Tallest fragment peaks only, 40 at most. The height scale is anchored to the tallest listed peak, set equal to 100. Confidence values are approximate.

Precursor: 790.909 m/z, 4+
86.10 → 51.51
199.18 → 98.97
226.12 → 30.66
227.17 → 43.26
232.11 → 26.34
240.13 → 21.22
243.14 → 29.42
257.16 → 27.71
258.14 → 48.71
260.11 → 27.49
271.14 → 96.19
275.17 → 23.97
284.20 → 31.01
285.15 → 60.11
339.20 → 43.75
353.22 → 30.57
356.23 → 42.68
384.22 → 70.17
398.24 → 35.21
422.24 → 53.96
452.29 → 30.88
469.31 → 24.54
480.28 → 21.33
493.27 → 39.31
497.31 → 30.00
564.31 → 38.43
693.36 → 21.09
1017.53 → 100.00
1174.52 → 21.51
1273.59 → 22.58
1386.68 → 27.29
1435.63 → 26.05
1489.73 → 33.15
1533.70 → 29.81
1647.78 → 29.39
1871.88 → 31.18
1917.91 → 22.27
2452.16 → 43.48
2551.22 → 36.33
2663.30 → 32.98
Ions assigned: {"y2": 275.17, "y3": 422.24, "y4": 493.27, "y5": 564.31, "y6": 693.36, "y9": 1017.53, "y16": 1871.88, "y21": 2452.16, "y22": 2551.22, "b2": 227.17, "b3": 284.20, "b4": 398.24, "b5": 497.31, "y2-H2O": 257.16, "y2-NH3": 258.14, "b5-NH3": 480.28, "a2": 199.18, "a5": 469.31, "int. PQ": 226.12, "int. VC[Carbamidomethyl]-CO": 232.11, "int. VC[Carbamidomethyl]": 260.11, "int. GNV": 271.14, "int. LGN": 285.15, "int. LGNV": 384.22, "L/I immonium": 86.10}
Best match: LLGNVLVC[Carbamidomethyl]VLAHHFGHDFNPQVQ[Deamidated]AAFQK
ID confidence: highly likely, 85%
Also possible: none in contention
Elemental formula: C145H218N40O38S; Bonds covered: 13 of 27; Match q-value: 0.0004; Neutral mass: 3159.607 Da; Order taken from the database: C8-H12, H13-N19, P20-V22, Q27-K28

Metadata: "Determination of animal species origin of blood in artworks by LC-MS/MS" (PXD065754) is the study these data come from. Sample details: extract: tryptic peptide digest. Protease: trypsin. MS/MS acquired on timsTOF HT.